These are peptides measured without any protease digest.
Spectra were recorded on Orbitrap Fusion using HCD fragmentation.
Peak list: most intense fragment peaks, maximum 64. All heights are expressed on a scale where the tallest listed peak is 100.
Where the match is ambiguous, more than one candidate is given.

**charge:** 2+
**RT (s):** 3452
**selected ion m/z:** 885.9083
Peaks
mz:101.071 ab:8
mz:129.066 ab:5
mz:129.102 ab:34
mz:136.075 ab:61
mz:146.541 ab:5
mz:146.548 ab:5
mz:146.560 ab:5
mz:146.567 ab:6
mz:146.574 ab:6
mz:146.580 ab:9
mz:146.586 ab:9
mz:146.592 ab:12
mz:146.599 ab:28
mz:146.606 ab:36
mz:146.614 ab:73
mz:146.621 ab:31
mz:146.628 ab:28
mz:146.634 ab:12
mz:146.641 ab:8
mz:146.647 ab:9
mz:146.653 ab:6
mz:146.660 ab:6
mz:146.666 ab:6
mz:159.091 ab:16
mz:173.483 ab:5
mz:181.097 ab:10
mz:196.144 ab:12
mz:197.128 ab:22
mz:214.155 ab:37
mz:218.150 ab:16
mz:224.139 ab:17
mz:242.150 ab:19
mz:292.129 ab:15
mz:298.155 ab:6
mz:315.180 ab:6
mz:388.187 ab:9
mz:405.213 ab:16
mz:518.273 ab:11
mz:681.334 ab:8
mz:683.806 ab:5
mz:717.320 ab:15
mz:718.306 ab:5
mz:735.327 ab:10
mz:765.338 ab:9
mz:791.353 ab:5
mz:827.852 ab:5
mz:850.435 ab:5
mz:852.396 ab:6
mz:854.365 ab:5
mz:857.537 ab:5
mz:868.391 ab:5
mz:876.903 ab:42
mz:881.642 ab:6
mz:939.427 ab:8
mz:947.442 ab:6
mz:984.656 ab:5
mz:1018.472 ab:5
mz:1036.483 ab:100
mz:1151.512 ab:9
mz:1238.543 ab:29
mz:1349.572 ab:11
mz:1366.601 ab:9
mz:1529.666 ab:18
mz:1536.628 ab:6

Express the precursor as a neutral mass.
It comes to 1769.802 Da, via (m/z − 1.00728) × 2.

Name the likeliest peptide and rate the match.
QLYQSDPSGNYGGWKA, 99%

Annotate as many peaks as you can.
218.150 y2, 518.273 y5, 681.334 y6, 852.396 y8, 939.427 y9, 1036.483 y10, 1151.512 y11, 1238.543 y12, 1366.601 y13, 683.806 y13++, 1529.666 y14, 765.338 y14++, 242.150 b2, 405.213 b3, 735.327 b6, 1018.472 y10-H2O, 224.139 b2-H2O, 388.187 b3-NH3, 717.320 b6-H2O, 718.306 b6-NH3, 1349.572 b13-H2O, 1536.628 b14-NH3, 101.071 a1, 214.155 a2, 876.903 precursor-H2O++, 292.129 internal YQ, 315.180 internal WK, 136.075 imm. Y, 159.091 imm. W

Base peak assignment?
At m/z 1036.483: y10, corresponding to the last 10 residues (PSGNYGGWKA), charge 1+.

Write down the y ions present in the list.
y2, y5, y6, y8, y9, y10, y11, y12, y13 and y14.

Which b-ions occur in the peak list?
b2, b3 and b6.